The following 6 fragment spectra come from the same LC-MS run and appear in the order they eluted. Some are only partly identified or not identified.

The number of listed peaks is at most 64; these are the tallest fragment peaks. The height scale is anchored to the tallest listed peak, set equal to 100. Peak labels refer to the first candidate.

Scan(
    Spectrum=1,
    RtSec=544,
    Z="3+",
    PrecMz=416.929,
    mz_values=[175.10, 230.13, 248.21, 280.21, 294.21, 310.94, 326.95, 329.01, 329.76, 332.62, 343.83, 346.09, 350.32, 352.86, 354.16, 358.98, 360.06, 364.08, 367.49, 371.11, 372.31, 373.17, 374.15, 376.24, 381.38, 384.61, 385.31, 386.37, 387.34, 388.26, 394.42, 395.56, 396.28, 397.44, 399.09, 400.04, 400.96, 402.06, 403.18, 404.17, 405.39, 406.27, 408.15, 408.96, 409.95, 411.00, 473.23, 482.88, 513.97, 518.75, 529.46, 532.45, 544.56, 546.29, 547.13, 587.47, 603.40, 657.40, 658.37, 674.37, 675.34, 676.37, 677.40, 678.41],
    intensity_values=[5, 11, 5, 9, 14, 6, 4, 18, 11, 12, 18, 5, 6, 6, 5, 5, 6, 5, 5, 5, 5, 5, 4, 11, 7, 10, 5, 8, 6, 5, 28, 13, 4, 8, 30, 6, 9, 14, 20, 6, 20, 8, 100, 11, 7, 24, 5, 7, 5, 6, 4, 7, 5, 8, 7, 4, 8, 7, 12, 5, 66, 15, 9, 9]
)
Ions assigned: nothing assigned
Best match: no peptide assigned
Observed mass: 1247.765 Da

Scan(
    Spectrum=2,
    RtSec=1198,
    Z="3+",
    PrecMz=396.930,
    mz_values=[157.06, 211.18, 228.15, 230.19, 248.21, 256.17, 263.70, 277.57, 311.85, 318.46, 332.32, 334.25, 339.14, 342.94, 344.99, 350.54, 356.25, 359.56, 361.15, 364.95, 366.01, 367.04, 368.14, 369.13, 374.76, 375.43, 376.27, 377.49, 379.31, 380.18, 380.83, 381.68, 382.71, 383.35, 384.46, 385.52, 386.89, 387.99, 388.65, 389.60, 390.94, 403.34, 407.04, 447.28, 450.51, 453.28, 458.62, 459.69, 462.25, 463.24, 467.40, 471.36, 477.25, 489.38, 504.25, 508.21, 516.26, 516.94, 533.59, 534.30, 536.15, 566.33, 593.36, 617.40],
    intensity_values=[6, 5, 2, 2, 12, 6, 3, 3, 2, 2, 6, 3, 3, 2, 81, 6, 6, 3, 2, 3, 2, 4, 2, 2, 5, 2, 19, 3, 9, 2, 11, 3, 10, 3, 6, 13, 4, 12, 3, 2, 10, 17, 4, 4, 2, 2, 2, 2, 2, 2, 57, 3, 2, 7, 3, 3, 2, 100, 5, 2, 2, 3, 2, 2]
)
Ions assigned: nothing assigned
Best match: unassigned
Observed mass: 1187.768 Da

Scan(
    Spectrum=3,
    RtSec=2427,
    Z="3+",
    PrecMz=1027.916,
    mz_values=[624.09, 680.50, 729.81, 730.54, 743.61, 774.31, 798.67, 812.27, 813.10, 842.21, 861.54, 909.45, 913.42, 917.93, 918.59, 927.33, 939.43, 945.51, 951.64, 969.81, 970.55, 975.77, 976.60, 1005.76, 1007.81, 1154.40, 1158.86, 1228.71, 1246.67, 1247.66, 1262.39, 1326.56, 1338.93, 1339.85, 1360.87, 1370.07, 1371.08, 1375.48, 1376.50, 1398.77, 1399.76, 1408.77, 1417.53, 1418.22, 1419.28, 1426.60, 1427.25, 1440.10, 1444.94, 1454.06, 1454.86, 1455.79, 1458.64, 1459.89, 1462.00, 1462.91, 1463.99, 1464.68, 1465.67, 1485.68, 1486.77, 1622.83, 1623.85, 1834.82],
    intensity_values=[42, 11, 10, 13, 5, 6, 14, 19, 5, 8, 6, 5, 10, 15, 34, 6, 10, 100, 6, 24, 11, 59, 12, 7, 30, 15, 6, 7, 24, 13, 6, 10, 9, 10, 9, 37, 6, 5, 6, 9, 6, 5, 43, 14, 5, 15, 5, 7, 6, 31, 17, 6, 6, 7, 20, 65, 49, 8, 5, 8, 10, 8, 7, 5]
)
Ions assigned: nothing assigned
Best match: no peptide assigned
Observed mass: 3080.726 Da

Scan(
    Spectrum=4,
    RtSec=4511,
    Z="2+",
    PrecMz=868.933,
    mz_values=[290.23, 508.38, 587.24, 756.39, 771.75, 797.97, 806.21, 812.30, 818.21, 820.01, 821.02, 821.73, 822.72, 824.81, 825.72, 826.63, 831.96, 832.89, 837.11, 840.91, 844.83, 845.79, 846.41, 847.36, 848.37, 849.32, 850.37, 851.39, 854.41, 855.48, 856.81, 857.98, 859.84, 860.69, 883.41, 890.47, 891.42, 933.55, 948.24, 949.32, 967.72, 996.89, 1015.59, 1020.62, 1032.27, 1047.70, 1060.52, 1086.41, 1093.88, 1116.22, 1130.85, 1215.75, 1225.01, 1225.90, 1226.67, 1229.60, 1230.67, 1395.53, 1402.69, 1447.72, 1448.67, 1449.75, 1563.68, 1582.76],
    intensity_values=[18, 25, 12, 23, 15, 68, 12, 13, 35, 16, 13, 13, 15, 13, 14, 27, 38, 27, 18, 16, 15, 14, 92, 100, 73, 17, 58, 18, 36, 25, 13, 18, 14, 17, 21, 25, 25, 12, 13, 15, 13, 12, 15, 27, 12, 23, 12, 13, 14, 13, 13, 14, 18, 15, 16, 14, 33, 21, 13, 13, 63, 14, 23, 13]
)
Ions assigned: nothing assigned
Best match: none found
Observed mass: 1735.851 Da

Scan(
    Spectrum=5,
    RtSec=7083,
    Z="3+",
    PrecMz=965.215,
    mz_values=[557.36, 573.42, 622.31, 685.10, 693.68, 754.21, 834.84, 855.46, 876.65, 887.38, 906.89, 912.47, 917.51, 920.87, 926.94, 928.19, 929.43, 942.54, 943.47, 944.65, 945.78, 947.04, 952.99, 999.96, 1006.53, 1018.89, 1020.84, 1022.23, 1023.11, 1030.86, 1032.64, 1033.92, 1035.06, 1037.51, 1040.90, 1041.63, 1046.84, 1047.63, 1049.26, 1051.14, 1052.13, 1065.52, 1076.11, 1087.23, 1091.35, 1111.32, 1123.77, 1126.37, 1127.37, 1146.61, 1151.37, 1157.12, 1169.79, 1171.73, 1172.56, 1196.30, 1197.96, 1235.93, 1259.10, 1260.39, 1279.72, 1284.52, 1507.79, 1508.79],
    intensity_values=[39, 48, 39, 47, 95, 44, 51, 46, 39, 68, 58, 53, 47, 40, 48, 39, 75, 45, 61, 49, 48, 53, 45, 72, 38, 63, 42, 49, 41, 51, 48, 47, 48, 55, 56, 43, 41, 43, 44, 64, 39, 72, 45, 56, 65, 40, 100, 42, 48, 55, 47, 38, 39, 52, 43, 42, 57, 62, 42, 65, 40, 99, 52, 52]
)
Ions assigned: nothing assigned
Best match: unidentified
Observed mass: 2892.623 Da

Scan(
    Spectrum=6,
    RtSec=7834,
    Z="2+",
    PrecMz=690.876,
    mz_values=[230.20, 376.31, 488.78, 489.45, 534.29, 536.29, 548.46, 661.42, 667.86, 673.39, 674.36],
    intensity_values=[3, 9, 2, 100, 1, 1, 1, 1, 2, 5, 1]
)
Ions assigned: nothing assigned
Best match: not identified
Observed mass: 1379.737 Da

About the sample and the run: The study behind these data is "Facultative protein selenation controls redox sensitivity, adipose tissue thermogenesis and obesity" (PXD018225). Source species: Mus musculus. The peptides come from proteins digested with trypsin. Mass spectrometer: LTQ Orbitrap Velos. Fragmentation method: CID. Fragment masses are of low resolution, good to about 0.5 m/z.